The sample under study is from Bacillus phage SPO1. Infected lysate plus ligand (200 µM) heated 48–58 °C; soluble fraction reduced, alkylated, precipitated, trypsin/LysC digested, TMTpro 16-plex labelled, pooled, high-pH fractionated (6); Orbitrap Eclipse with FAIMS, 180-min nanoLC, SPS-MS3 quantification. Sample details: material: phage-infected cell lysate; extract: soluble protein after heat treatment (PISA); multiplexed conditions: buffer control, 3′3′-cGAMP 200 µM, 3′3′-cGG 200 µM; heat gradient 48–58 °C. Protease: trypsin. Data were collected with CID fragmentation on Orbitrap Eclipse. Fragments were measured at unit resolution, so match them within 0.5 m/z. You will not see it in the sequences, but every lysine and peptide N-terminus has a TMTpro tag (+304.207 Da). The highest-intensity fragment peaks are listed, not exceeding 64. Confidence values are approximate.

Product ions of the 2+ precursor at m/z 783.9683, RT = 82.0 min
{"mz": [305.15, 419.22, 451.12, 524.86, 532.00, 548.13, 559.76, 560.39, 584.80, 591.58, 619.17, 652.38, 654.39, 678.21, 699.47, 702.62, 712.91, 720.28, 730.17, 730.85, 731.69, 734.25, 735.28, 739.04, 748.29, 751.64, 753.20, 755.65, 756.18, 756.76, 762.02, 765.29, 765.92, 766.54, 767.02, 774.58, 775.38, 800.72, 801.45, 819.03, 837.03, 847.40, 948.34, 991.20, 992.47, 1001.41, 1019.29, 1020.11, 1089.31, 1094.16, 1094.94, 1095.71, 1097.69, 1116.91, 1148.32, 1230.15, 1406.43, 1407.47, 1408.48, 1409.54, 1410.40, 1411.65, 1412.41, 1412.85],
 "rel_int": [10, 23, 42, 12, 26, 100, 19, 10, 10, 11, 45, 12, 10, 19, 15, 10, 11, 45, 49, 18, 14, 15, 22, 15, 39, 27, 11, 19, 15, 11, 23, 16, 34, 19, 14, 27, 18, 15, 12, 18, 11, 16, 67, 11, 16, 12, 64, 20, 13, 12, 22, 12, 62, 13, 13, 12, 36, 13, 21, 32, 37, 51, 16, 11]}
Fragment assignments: 451.12 y1 | 548.13 y2 | 748.29 y4 | 847.40 y5 | 948.34 y6 | 419.22 b1 | 720.28 b4 | 1019.29 b7 | 1001.41 b7-H2O | 619.17 b3 or y3 | 1020.11 b7 13C
First choice: NLSTVEAPK - 99%
Modified residues: only the fixed ones | Monoisotopic mass: 1565.9274 Da | Error: -3.4 ppm | Intensity explained: 32%